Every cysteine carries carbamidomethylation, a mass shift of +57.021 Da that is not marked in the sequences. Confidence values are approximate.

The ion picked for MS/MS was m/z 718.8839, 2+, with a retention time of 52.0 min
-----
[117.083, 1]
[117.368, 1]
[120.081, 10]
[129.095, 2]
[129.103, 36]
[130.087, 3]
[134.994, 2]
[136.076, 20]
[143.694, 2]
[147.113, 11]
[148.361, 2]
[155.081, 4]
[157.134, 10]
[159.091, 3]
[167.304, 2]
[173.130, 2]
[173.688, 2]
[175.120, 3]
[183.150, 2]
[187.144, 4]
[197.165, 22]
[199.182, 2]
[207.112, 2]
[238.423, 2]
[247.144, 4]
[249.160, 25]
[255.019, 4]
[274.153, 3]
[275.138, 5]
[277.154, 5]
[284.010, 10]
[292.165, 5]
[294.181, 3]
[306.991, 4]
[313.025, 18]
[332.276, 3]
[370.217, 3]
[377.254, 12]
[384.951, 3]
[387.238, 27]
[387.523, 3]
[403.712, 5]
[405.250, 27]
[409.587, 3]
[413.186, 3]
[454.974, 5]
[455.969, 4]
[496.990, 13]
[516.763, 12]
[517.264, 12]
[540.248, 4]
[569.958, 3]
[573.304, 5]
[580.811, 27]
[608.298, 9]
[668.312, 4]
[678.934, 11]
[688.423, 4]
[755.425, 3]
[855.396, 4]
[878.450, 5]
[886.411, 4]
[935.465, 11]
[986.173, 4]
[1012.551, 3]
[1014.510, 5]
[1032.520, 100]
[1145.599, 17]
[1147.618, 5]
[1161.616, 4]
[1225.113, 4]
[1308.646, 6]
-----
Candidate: KYLPGPLQDMFK
Reliability: confident, 99%
Not ruled out: -
Modified residues: none
Chemical formula: C68H105N15O17S
Explained intensity: 57%
Protein's organism: Homo sapiens
Neutral mass: 1435.753 Da
Residues the ladder does not order: K1-Y2, P6-L7
Annotation: 120.08 [immonium F]; 129.10 [y1-H2O]; 130.09 [y1-NH3]; 136.08 [immonium Y]; 147.11 [y1]; 155.08 [internal-PG]; 274.15 [b2-H2O]; 275.14 [b2-NH3]; 277.15 [y2-NH3]; 292.17 [b2]; 294.18 [y2]; 377.25 [a3]; 387.24 [b3-H2O]; 405.25 [b3]; 516.76 [y9++]; 517.26 [y9++ isotope]; 540.25 [y4]; 573.30 [y10++]; 668.31 [y5]; 878.45 [y7]; 935.47 [y8]; 1012.55 [b9]; 1014.51 [y9-H2O]; 1032.52 [y9]; 1145.60 [y10]

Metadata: The sample is from Homo sapiens. MS2 fragmentation method: HCD.